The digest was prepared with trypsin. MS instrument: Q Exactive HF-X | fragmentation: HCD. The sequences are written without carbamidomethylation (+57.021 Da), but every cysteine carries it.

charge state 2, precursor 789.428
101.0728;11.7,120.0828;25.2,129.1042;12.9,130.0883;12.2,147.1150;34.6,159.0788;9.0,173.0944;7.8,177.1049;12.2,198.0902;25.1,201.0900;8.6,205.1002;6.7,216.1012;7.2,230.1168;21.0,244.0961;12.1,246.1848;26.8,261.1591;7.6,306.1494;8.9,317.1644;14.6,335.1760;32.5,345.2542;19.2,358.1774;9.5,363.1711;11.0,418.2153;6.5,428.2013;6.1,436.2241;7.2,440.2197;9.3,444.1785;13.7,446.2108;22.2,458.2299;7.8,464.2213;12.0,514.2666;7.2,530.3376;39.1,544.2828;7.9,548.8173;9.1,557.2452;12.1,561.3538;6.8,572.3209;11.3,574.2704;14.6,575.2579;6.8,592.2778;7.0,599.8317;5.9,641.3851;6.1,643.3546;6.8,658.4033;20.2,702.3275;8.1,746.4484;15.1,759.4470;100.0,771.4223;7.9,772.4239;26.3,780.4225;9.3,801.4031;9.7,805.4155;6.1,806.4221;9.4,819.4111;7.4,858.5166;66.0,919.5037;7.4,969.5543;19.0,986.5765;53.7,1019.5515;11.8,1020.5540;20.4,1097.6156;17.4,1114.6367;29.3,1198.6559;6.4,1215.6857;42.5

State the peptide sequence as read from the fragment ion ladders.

Precursor record: m/z 789.428 | charge 2+ | neutral mass 1576.841 Da.

y series | from C-terminus | start H2O + H+ (19.018):
y1 147.1150: +128.0972 = K
y2 246.1848: +99.0698 = V
y3 345.2542: +99.0694 = V
y5 530.3376: +185.0834 = possibly A + N, or G + Q (order not shown)
y6 658.4033: +128.0657 = Q
y7 759.4470: +101.0437 = T
y8 858.5166: +99.0696 = V
y9 986.5765: +128.0599 = Q
y10 1114.6367: +128.0602 = Q
y11 1215.6857: +101.0490 = T
What remains between the final y ion and the whole peptide (MH+)? 362.16 = an open gap

b ions, from the N-terminus, starting at a proton (1.007):
b2 159.0788: +158.0715 = possibly A + S, or G + T (order not shown)
b3 216.1012: +57.0224 = G
b4 363.1711: +147.0699 = F
b5 464.2213: +101.0502 = T
b6 592.2778: +128.0565 = Q
b8 819.4111: +227.1333 = possibly A + R, or L/I + N, or Q + V (order not shown)

Sequence with mass gaps: <gap 158.0715>GFTQQVTQ<gap 185.0834>VVK.

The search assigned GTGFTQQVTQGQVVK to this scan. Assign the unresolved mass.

GT weighs 158.069, for the gap of 158.0715.
GQ weighs 185.080, for the gap of 185.0834.
The peptide's calculated mass is 1576.821 Da.

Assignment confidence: 0.99
Peak identities: 101.0728 [immonium Q], 120.0828 [immonium F], 129.1042 [y1-H2O], 130.0883 [y1-NH3], 147.1150 [y1], 159.0788 [b2], 177.1049 [int. GF-CO], 198.0902 [b3-H2O], 205.1002 [int. GF], 216.1012 [b3], 230.1168 [int. TQ], 246.1848 [y2], 306.1494 [int. TGF], 335.1760 [a4], 345.2542 [y3], 358.1774 [int. TQQ], 363.1711 [b4], 436.2241 [a5], 446.2108 [b5-H2O], 464.2213 [b5], 530.3376 [y5], 548.8173 [y10-H2O++], 574.2704 [b6-H2O], 575.2579 [b6-NH3], 592.2778 [b6], 599.8317 [y11-NH3++], 658.4033 [y6], 702.3275 [b7-H2O], 759.4470 [y7], 780.4225 [p-H2O++], 801.4031 [b8-H2O], 819.4111 [b8], 858.5166 [y8], 969.5543 [y9-NH3], 986.5765 [y9], 1097.6156 [y10-NH3], 1114.6367 [y10], 1198.6559 [y11-NH3], 1215.6857 [y11]